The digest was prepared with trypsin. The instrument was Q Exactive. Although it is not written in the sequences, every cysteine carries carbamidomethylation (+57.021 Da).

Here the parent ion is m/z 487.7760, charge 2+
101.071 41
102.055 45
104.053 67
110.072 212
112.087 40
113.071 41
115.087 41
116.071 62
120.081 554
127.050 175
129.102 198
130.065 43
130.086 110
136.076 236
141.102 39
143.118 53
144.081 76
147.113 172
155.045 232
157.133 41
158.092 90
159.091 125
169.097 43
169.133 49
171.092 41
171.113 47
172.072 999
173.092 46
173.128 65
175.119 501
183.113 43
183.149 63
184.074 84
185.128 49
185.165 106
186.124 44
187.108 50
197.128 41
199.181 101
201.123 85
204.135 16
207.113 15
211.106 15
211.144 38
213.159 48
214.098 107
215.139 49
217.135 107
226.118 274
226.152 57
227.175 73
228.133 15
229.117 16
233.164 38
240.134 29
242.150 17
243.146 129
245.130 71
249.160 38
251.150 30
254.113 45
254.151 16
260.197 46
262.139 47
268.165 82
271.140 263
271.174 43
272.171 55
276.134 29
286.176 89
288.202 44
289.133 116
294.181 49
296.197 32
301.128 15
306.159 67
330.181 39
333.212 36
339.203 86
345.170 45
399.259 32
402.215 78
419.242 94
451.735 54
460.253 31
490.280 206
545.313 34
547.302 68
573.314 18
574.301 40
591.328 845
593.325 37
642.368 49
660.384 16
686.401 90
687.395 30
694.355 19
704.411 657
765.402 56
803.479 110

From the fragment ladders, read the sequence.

Taking the precursor at m/z 487.7760 with its charge of 2+, we get a neutral mass of 973.537 Da.

We read the y series from the C-terminus, starting from water plus a proton (19.018):
y1 175.119: +156.101 = R
y2 306.159: +131.040 = M
y3 419.242: +113.083 = L/I
y4 490.280: +71.038 = A
y5 591.328: +101.048 = T
y6 704.411: +113.083 = L/I
y7 803.479: +99.068 = V
MH+ - last y ion: 171.07 = possibly G + N

b series (read from the N-terminus; start 1.007, a proton):
b2 172.072: +171.065 = possibly G + N
b3 271.140: +99.068 = V

That gives <171.065>VLTALMR; these steps do not settle the rest. L is written for L/I.

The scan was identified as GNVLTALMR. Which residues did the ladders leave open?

GN weighs 171.064, for the gap of 171.065.
Peptide mass: 973.538 Da (calculated).

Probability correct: 99%
Peak identities:
immonium M: 104.053
immonium R-NH3: 112.087
b2-NH3: 155.045
internal AL-CO: 157.133
y1-NH3: 158.092
b2: 172.072
internal TA: 173.092
y1: 175.119
internal AL: 185.128
internal VL-CO: 185.165
internal LT-H2O: 197.128
internal VL: 213.159
internal LT: 215.139
internal LM-CO: 217.135
a3: 243.146
internal LM: 245.130
b3-NH3: 254.113
internal LTA-H2O: 268.165
b3: 271.140
internal LTA: 286.176
y2-NH3: 289.133
y2: 306.159
internal LTAL: 399.259
y3-NH3: 402.215
y3: 419.242
y4: 490.280
y5-H2O: 573.314
y5-NH3: 574.301
y5: 591.328
y6-H2O: 686.401
y6: 704.411
y7: 803.479